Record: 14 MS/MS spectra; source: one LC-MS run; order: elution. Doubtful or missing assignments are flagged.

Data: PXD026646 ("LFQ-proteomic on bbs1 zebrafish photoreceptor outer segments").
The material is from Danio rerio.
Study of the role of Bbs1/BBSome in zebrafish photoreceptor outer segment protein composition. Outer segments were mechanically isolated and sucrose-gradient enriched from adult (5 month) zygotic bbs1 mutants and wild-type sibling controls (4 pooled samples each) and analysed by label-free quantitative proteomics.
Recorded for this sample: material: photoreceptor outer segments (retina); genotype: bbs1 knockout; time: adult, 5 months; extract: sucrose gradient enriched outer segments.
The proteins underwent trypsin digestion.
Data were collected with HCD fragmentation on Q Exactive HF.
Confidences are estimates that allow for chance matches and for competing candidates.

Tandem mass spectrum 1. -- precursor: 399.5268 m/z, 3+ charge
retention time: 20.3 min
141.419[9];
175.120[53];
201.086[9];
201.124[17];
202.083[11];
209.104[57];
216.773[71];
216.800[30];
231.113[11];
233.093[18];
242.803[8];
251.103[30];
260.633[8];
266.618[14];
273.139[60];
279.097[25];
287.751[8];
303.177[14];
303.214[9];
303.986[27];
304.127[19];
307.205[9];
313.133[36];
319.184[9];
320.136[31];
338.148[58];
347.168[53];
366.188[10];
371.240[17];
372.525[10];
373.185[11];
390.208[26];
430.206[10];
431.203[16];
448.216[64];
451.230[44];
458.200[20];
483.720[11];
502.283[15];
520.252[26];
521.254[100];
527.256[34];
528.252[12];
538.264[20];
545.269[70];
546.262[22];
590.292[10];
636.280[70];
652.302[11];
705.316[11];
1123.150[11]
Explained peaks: 175.120 y1 | 201.086 int(AE) | 201.124 int(LS) | 202.083 int(SN) | 209.104 b2 | 260.633 b5-H2O²⁺ | 273.139 y5²⁺ | 320.136 b3-H2O | 338.148 b3 | 347.168 y3 | 430.206 y4-H2O | 448.216 y4 | 451.230 b4 | 520.252 b5-H2O | 521.254 y10-H2O²⁺ | 527.256 y5-H2O | 538.264 b5 | 545.269 y5 | 652.302 b6
Suggested sequence: HAELSNPTGDR
Confidence in the match: almost certain, 99%
Close rivals: nothing close
PTMs: none | Cleavages seen: 8 of 10 | Precursor neutral mass: 1195.559 Da

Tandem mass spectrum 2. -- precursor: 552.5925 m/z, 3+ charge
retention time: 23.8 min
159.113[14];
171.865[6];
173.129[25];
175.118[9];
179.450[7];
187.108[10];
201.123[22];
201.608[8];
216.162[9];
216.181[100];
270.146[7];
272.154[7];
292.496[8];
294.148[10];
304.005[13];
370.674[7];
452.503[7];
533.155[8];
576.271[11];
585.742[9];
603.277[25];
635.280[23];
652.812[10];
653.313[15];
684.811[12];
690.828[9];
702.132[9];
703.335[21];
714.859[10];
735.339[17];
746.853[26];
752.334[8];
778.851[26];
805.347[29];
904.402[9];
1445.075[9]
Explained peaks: 159.113 a2 | 187.108 b2 | 270.146 b3-H2O | 294.148 y2 | 585.742 y9²⁺ | 603.277 y10-CH4SO²⁺ | 635.280 y10²⁺ | 652.812 y11-CH4SO²⁺ | 653.313 y11-CH4SO²⁺ iso1 | 684.811 y11²⁺ | 703.335 y12-CH4SO²⁺ | 735.339 y12²⁺ | 746.853 y13-CH4SO²⁺ | 778.851 y13²⁺
Suggested sequence: VSTVVGREEEM(ox)EM(ox)K
Confidence in the match: highly likely, 90%
Close rivals: nothing close
PTMs: oxidation on M11 and oxidation on M13 | Cleavages seen: 6 of 13 | Precursor neutral mass: 1654.756 Da

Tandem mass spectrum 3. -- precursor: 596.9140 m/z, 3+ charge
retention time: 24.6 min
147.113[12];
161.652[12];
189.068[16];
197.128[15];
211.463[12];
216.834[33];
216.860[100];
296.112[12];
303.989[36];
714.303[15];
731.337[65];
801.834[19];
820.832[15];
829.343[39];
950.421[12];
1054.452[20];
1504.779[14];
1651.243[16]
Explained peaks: 147.113 y1 | 189.068 b2 | 714.303 y7-NH3 | 731.337 y7 | 820.832 y16-NH3²⁺ | 829.343 y16²⁺ | 1054.452 y10
Suggested sequence: MGSMDNVGHEPGDNNSK
Confidence in the match: highly likely, 90%
Close rivals: nothing close
PTMs: none | Cleavages seen: 5 of 16 | Precursor neutral mass: 1787.720 Da

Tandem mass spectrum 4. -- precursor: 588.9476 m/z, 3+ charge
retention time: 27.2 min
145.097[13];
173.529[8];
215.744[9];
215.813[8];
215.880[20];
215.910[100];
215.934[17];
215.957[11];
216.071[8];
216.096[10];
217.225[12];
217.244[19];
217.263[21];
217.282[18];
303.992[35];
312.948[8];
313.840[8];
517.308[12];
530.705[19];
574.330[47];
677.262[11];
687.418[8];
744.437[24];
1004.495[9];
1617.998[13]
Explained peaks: 216.096 int(GGT) | 517.308 y5 | 530.705 b11-H2O²⁺ | 574.330 y6 | 687.418 y7 | 744.437 y8
Suggested sequence: EEDGHHSGTAGLGGTAIR
Confidence in the match: about even, 60%
Close rivals: nothing close
Precursor neutral mass: 1763.821 Da

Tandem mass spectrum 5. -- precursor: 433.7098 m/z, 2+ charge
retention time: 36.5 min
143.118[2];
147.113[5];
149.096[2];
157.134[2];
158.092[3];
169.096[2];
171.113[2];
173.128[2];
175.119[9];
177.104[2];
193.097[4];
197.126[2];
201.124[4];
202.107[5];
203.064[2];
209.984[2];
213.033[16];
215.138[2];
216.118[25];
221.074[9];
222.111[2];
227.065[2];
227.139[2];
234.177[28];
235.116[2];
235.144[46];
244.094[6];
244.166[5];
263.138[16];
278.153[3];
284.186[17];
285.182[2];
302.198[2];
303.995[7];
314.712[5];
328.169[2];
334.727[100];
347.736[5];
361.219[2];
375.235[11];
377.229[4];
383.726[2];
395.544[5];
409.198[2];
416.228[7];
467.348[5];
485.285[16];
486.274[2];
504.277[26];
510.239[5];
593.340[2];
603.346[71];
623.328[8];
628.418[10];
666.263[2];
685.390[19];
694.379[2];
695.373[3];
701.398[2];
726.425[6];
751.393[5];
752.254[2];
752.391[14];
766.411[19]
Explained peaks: 147.113 y1 | 227.065 b2-NH3 | 244.094 b2 | 278.153 y2 | 409.198 y3 | 510.239 y4 | 623.328 y5 | 751.393 y6
Suggested sequence: DQLTMMK
Confidence in the match: highly likely, 90%
Close rivals: nothing close
PTMs: none | Cleavages seen: 6 of 6 | Precursor neutral mass: 865.405 Da

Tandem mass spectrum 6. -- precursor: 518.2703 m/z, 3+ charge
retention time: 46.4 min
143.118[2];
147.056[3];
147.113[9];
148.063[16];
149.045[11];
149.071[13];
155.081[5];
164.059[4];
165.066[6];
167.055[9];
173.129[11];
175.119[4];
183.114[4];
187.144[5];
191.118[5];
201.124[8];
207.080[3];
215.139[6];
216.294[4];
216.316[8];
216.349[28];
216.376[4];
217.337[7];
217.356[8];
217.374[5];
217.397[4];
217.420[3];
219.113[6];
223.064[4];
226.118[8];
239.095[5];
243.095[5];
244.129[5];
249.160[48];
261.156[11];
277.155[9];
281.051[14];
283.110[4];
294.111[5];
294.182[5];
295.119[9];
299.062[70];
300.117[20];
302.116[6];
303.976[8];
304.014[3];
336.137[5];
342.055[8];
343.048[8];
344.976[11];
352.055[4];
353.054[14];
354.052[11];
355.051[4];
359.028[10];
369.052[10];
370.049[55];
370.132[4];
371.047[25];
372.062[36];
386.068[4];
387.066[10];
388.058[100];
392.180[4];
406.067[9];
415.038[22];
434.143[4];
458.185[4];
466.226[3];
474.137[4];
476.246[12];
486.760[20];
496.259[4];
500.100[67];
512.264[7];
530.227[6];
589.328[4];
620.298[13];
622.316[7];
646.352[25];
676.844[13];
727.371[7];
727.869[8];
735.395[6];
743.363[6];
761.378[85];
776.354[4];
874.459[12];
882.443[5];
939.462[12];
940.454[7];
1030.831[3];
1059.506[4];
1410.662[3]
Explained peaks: 147.113 y1 | 173.129 a2 | 183.114 b2-H2O | 201.124 b2 | 277.155 y2-NH3 | 294.182 y2 | 496.259 y4 | 512.264 y9²⁺ | 620.298 y11²⁺ | 676.844 y12²⁺ | 727.371 y13²⁺ | 727.869 y13²⁺ iso1
Suggested sequence: VTLSEGPHHVAMFK
Confidence in the match: highly likely, 90%
Close rivals: nothing close
PTMs: none | Cleavages seen: 7 of 13 | Precursor neutral mass: 1551.789 Da
Likely interfering peptide: YLDGLTAER, charge 2, m/z 519.27; its peaks: 175.119 y1 | 392.180 b3 | 476.246 y4 | 589.328 y5 | 646.352 y6 | 761.378 y7 | 874.459 y8

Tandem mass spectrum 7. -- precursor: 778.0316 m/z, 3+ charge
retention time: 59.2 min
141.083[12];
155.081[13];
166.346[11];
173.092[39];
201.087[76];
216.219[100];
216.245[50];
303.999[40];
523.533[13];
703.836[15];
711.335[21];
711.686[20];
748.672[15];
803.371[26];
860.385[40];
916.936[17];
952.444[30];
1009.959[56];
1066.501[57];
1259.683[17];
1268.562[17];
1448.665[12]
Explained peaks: 173.092 a2 | 201.087 b2 | 711.335 y19³⁺ | 860.385 y15²⁺ | 916.936 y16²⁺ | 952.444 y17²⁺ | 1009.959 y18²⁺ | 1066.501 y19²⁺ | 1448.665 b14-NH3
Suggested sequence: AELDALDAQHGKTDDIEMMTK
Confidence in the match: highly likely, 90%
Close rivals: nothing close
PTMs: none | Cleavages seen: 5 of 20 | Precursor neutral mass: 2331.073 Da

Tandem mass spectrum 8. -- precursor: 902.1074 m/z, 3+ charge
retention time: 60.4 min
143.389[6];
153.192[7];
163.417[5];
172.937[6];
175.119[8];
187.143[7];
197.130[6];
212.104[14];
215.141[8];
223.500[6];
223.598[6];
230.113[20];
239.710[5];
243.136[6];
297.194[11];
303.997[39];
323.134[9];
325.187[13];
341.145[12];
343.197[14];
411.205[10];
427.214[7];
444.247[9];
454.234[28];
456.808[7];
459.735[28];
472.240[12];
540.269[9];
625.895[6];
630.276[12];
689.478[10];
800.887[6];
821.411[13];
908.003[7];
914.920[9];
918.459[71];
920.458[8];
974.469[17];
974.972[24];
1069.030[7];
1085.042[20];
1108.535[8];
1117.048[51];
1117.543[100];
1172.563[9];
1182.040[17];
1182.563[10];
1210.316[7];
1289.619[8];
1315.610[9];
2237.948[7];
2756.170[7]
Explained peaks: 175.119 y1 | 187.143 int(TL-CO) | 197.130 int(PV) | 212.104 b3-H2O | 215.141 int(TL) | 230.113 b3 | 325.187 b4-H2O | 343.197 b4 | 411.205 y7²⁺ | 444.247 a5 | 454.234 b5-H2O | 459.735 y8²⁺ | 472.240 b5 | 540.269 y4 | 821.411 y7 | 918.459 y8 | 974.469 y19²⁺ | 974.972 y19²⁺ iso1 | 1085.042 y22-CH4SO²⁺ | 1108.535 y22-NH3²⁺ | 1117.048 y22²⁺ | 1117.543 y22²⁺ iso1 | 1172.563 y23-H2O²⁺ | 1315.610 y26-NH3²⁺
Suggested sequence: GATLEPSTPISGM(ox)SSTGPVPPPSPMHR
Confidence in the match: highly likely, 90%
Close rivals: nothing close
PTMs: oxidation on M13 | Cleavages seen: 8 of 26 | Precursor neutral mass: 2703.300 Da

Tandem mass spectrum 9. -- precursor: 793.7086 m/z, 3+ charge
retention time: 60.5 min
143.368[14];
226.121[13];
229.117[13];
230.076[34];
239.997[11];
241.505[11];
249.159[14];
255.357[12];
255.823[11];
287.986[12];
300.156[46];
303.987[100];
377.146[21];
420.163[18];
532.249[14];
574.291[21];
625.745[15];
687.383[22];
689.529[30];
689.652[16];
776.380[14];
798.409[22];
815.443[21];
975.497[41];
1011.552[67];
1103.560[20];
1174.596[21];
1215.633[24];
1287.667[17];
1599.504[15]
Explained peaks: 226.121 int(GPA) | 230.076 b2 | 377.146 b3 | 574.291 y5 | 687.383 y6 | 798.409 y7-NH3 | 815.443 y7 | 1011.552 y9 | 1215.633 y11
Suggested sequence: NDFQSGPASM(ox)IGM(ox)PVQLGNQQK
Confidence in the match: highly likely, 90%
Close rivals: nothing close
PTMs: oxidation on M10 and oxidation on M13 | Cleavages seen: 7 of 21 | Precursor neutral mass: 2378.104 Da

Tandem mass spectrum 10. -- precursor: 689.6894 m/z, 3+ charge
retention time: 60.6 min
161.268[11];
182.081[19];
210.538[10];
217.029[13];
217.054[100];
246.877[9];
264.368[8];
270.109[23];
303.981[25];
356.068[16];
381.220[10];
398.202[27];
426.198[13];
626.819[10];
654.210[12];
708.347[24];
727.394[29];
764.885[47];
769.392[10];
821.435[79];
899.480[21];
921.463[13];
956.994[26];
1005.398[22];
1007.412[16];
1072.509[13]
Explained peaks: 270.109 b3 | 398.202 a5 | 426.198 b5 | 626.819 y10²⁺ | 708.347 y11²⁺ | 769.392 y6-NH3 | 821.435 y13²⁺ | 899.480 y15²⁺ | 956.994 y16²⁺
Suggested sequence: GPDGVILYELHSRPEQEK
Confidence in the match: highly likely, 90%
Close rivals: nothing close
PTMs: none | Cleavages seen: 5 of 17 | Precursor neutral mass: 2066.046 Da

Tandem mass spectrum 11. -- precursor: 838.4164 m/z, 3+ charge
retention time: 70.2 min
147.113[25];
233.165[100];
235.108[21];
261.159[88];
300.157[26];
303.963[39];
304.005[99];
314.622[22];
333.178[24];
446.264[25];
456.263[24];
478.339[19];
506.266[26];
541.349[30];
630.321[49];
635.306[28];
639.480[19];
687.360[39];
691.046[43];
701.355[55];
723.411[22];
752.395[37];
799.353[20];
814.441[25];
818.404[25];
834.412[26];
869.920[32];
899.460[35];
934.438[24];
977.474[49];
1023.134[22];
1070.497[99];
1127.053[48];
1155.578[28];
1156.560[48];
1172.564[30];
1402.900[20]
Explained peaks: 233.165 a2 | 261.159 b2 | 300.157 int(IGE) | 687.360 y6 | 818.404 y7 | 834.412 y15²⁺ | 869.920 y16²⁺ | 977.474 y18²⁺ | 1070.497 y20²⁺ | 1127.053 y21²⁺ | 1155.578 y10
Suggested sequence: FIIGESQAGEQPTHTVMPGQVMR
Confidence in the match: highly likely, 90%
Close rivals: nothing close
PTMs: none | Cleavages seen: 8 of 22 | Precursor neutral mass: 2512.227 Da

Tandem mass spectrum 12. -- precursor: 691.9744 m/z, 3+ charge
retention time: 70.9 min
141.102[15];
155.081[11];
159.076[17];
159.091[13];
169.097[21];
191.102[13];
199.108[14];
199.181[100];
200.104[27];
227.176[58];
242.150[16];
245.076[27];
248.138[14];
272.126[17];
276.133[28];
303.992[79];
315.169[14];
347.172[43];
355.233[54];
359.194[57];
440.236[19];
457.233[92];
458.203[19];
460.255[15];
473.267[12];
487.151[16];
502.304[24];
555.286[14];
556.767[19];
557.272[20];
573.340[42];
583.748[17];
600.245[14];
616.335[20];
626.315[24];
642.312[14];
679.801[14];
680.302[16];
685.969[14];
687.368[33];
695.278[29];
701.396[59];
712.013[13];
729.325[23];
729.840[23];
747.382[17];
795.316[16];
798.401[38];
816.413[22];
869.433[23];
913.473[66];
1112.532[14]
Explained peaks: 159.091 immonium W | 440.236 y3 | 487.151 b4-NH3 | 556.767 y10²⁺ | 557.272 y10²⁺ iso1 | 600.245 b5-NH3 | 626.315 y4 | 679.801 y12²⁺ | 680.302 y12²⁺ iso1 | 685.969 p-H2O³⁺ | 729.325 y13²⁺ | 798.401 y6 | 869.433 y7 | 1112.532 y10
Suggested sequence: QMDELVDMGGEATAWHQR
Confidence in the match: highly likely, 90%
Close rivals: nothing close
PTMs: none | Cleavages seen: 7 of 17 | Precursor neutral mass: 2072.901 Da

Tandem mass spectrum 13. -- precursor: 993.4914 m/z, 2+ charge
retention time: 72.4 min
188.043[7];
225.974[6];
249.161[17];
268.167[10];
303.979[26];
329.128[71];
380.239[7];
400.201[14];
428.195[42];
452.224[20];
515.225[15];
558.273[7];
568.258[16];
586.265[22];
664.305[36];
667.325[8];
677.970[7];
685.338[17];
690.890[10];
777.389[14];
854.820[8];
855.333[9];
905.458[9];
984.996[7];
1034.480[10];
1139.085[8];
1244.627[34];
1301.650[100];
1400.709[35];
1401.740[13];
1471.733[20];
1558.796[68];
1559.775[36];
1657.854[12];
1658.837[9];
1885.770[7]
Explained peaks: 268.167 int(PAV) | 329.128 b3 | 400.201 a4 | 428.195 b4 | 452.224 y3 | 515.225 b5 | 558.273 a6 | 568.258 b6-H2O | 586.265 b6 | 664.305 y5 | 667.325 b7-H2O | 685.338 b7 | 777.389 y6 | 905.458 y7 | 1034.480 y8 | 1244.627 y10 | 1301.650 y11 | 1400.709 y12 | 1401.740 b14-H2O | 1471.733 y13 | 1558.796 y14 | 1657.854 y15
Suggested sequence: C(cam)PAVSAVGPIEQLPDYNR
Confidence in the match: almost certain, 99%
Close rivals: nothing close
PTMs: carbamidomethylation on C1 | Cleavages seen: 11 of 17 | Precursor neutral mass: 1984.968 Da

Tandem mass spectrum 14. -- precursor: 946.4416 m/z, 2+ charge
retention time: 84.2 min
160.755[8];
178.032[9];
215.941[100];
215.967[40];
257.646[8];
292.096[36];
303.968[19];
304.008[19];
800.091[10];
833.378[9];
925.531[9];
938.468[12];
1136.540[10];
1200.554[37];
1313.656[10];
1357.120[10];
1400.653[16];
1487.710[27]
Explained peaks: 292.096 b3 | 938.468 y8 | 1200.554 y10 | 1313.656 y11 | 1400.653 y12 | 1487.710 y13
Suggested sequence: SGM(ox)ISSLDFSDIM(ox)STIR
Confidence in the match: highly likely, 90%
Close rivals: nothing close
PTMs: oxidation on M3 and oxidation on M13 | Cleavages seen: 6 of 16 | Precursor neutral mass: 1890.869 Da